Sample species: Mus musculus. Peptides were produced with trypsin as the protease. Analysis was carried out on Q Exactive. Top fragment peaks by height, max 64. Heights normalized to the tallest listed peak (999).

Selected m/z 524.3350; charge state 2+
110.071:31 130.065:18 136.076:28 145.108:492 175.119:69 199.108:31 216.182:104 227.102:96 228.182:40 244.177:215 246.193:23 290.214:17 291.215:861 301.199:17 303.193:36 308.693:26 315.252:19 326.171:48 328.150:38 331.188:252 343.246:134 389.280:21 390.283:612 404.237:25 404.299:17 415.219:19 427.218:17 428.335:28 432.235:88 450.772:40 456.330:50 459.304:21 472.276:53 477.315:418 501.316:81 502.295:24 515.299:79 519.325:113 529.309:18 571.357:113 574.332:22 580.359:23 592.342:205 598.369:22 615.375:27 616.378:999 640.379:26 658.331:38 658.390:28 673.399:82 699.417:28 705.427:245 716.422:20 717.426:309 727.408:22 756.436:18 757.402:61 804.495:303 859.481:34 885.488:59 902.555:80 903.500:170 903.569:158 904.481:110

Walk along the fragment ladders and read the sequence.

The precursor appears at m/z 524.3350 with charge 2+; its neutral mass is 1046.655 Da.

y-ion ladder, read starting at the C-terminus, from H2O plus a proton (19.018):
y1 291.215: +272.197 = K(+144.10)
y2 390.283: +99.068 = V
y3 477.315: +87.032 = S
y4 592.342: +115.027 = D
y5 705.427: +113.085 = L/I
y6 804.495: +99.068 = V
How far from the last y ion to MH+? 243.17 = V with the terminal +144.10

b ions: N-terminus first, starting mass one proton (1.007):
b1 244.177: +243.170 = V with the terminal +144.10
b2 343.246: +99.069 = V
b3 456.330: +113.084 = L/I
b4 571.357: +115.027 = D
b5 658.390: +87.033 = S
From the final b ion to the whole peptide (MH+ minus water): 371.26 = a gap that could be K(+144.10) + V

The match is (itraq4)-VVLDSVK(itraq4) (calculated mass 1046.658 Da). Note that the steps do not separate L from I.

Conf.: 99%
Interpreted peaks: 145.108 -> intact tag, 216.182 -> a1, 244.177 -> b1, 291.215 -> y1, 315.252 -> a2, 343.246 -> b2, 390.283 -> y2, 415.219 -> VLDS internal, 428.335 -> a3, 456.330 -> b3, 459.304 -> y3-H2O, 477.315 -> y3, 571.357 -> b4, 574.332 -> y4-H2O, 592.342 -> y4, 640.379 -> b5-H2O, 658.390 -> b5, 705.427 -> y5, 804.495 -> y6